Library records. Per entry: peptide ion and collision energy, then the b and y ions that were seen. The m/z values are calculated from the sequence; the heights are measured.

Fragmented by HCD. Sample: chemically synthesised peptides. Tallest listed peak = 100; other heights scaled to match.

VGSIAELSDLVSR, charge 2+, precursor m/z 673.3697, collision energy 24
157.097/6.25 "b2"
175.119/4.69 "y1"
244.129/21.88 "b3"
262.151/26.56 "y2"
357.213/15.62 "b4"
361.219/10.94 "y3"
428.250/15.62 "b5"
474.303/9.38 "y4"
495.267/3.12 "y9^2"
551.809/6.25 "y10^2"
557.293/12.50 "b6"
589.330/21.88 "y5"
595.325/6.25 "y11^2"
623.836/3.12 "y12^2"
670.377/14.06 "b7"
676.362/79.69 "y6"
757.409/1.56 "b8"
789.446/56.25 "y7"
872.436/4.69 "b9"
918.489/70.31 "y8"
985.520/3.12 "b10"
989.526/100.00 "y9"
1084.589/4.69 "b11"
1102.610/6.25 "y10"
1189.642/3.12 "y11"
1246.664/4.69 "y12"

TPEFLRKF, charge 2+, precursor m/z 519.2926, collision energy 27
166.086/56.98 "y1"
199.108/13.00 "b2"
294.181/5.00 "y2"
328.150/8.00 "b3"
420.242/16.00 "y6^2"
436.753/15.00 "b7^2"
468.769/100.00 "y7^2"
475.219/5.00 "b4"
563.366/9.00 "y4"
710.435/22.00 "y5"
744.404/4.00 "b6"
839.477/28.00 "y6"
936.530/6.00 "y7"

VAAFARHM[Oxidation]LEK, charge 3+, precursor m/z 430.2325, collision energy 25
147.113/4.00 "y1"
171.113/20.00 "b2"
242.150/2.00 "b3"
276.155/2.00 "y2"
450.740/6.00 "y7^2"
524.274/15.00 "y8^2"
559.792/100.00 "y9^2"
595.311/100.00 "y10^2"

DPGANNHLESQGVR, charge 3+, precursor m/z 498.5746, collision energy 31
175.119/6.00 "y1"
213.087/13.00 "b2"
270.108/8.00 "b3"
331.209/10.00 "y3"
341.146/2.00 "b4"
353.649/4.00 "b7^2"
459.267/5.00 "y4"
463.246/10.00 "y8^2"
520.268/8.00 "y9^2"
546.299/21.00 "y5"
577.289/18.01 "y10^2"
612.808/18.01 "y11^2"
641.318/100.00 "y12^2"
660.302/2.00 "b13^2"
675.342/35.01 "y6"
689.845/6.00 "y13^2"
706.290/3.00 "b7"
788.426/22.00 "y7"
925.485/5.00 "y8"

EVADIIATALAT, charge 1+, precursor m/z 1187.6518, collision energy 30
229.118/16.00 "b2"
300.155/42.99 "b3"
415.182/68.99 "b4"
528.266/100.00 "b5"
641.350/47.00 "b6"
712.388/47.00 "b7"
813.435/20.00 "b8"
884.472/32.01 "b9"
997.556/8.00 "b10"
1068.594/4.00 "b11"

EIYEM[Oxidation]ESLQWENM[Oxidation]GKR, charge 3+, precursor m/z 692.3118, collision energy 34
175.119/54.98 "y1"
243.134/41.99 "b2"
254.139/4.00 "y4^2"
303.214/6.00 "y2"
311.160/10.00 "y5^2"
360.235/27.00 "y3"
375.682/4.00 "y6^2"
406.197/5.00 "b3"
468.721/12.00 "y7^2"
507.271/12.00 "y4"
532.751/11.00 "y8^2"
589.293/13.00 "y9^2"
621.314/47.00 "y5"
632.809/22.00 "y10^2"
697.330/16.00 "y11^2"
750.356/66.99 "y6"
770.848/29.00 "y12^2"
835.369/15.00 "y13^2"
916.901/8.00 "y14^2"
936.436/100.00 "y7"
1064.494/50.98 "y8"
1177.578/18.01 "y9"
1264.610/17.00 "y10"
1393.653/9.00 "y11"

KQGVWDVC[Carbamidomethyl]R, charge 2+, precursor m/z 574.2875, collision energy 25
434.218/33.33 "y3"
510.240/16.66 "y8^2"
735.324/50.00 "y5"
891.414/100.00 "y7"
1019.473/66.65 "y8"

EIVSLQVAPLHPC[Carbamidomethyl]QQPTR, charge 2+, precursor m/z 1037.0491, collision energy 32
175.119/9.00 "y1"
243.134/24.00 "b2"
342.202/10.00 "b3"
373.219/10.00 "y3"
429.234/14.00 "b4"
501.278/5.00 "y4"
542.318/10.00 "b5"
617.311/14.00 "y10^2"
629.337/5.00 "y5"
652.830/15.00 "y11^2"
670.377/11.00 "b6"
702.364/5.00 "y12^2"
766.394/9.00 "y13^2"
769.445/9.00 "b7"
822.936/5.00 "y14^2"
840.483/5.00 "b8"
866.452/5.00 "y15^2"
886.420/83.01 "y7"
915.986/5.00 "y16^2"
1023.479/18.99 "y8"
1187.678/9.00 "b11"
1233.616/100.00 "y10"
1304.653/66.02 "y11"
1403.721/28.00 "y12"
1531.780/23.00 "y13"
1731.896/6.00 "y15"

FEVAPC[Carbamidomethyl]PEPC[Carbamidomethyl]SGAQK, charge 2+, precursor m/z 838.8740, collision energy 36
147.113/3.00 "y1"
275.171/3.00 "y2"
277.118/100.00 "b2"
346.208/1.00 "y3"
374.176/3.00 "y7^2"
376.187/21.00 "b3"
403.230/4.00 "y4"
447.224/3.00 "b4"
487.224/1.00 "y9^2"
490.262/8.00 "y5"
567.239/6.00 "y10^2"
615.766/3.00 "y11^2"
650.293/4.00 "y6"
747.345/73.00 "y7"
876.388/4.00 "y8"
973.441/48.00 "y9"
1133.471/6.00 "y10"
1230.524/18.99 "y11"
1301.561/3.00 "y12"

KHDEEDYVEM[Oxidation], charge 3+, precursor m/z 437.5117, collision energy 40
166.053/100.00 "y1"
191.098/3.57 "b3^2"
266.161/21.42 "b2"
295.096/3.57 "y2"
320.140/7.14 "b5^2"
377.654/21.42 "b6^2"
381.188/16.08 "b3"
459.185/7.14 "b7^2"
510.231/7.14 "b4"
639.273/14.28 "b5"
754.300/39.28 "b6"
917.364/26.78 "b7"